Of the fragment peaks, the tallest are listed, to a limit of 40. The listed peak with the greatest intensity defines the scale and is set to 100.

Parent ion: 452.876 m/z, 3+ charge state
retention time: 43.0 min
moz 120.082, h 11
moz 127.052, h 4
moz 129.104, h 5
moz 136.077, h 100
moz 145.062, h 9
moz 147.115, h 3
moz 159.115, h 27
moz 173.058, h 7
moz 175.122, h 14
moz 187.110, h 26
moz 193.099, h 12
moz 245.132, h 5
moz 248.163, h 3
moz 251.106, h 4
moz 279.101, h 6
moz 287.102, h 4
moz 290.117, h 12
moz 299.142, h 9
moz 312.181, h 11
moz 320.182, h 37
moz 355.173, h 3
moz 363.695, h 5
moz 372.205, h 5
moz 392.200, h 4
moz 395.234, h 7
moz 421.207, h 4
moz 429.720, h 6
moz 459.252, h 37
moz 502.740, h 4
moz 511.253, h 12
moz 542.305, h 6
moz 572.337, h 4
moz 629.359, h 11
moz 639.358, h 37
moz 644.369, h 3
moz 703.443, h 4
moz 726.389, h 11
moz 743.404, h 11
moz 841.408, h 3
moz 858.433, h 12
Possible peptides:
  N(+0.98)GYYDNGIFHR | high
Monoisotopic mass: 1355.5895 Da
Matched intensity: 56%
Bonds covered: 9 of 10
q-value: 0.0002
Order taken from the database: N1-G2
Marked peaks: 120.082 (Imm-F), 136.077 (Imm-Y), 145.062 (a2), 173.058 (b2), 175.122 (y1), 251.106 (YD-CO internal), 279.101 (YD internal), 287.102 (DNG internal), 312.181 (y2), 363.695 (y6-NH3(2+)), 372.205 (y6(2+)), 421.207 (y7-NH3(2+)), 429.720 (y7(2+)), 459.252 (y3), 502.740 (y8-NH3(2+)), 511.253 (y8(2+)), 572.337 (y4), 629.359 (y5), 743.404 (y6), 841.408 (y7-NH3), 858.433 (y7)

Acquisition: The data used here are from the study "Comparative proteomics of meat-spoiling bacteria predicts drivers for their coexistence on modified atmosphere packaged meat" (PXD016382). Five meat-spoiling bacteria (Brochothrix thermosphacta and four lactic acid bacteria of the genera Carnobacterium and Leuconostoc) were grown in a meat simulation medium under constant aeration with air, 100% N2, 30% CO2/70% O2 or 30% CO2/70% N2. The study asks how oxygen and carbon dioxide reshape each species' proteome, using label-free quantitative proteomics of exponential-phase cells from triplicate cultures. Recorded for this sample: material: bacterial cells; medium: meat simulation medium; time: exponential growth phase. Proteins were proteolysed with trypsin. Fragmentation by HCD; spectra measured on Q Exactive HF-X.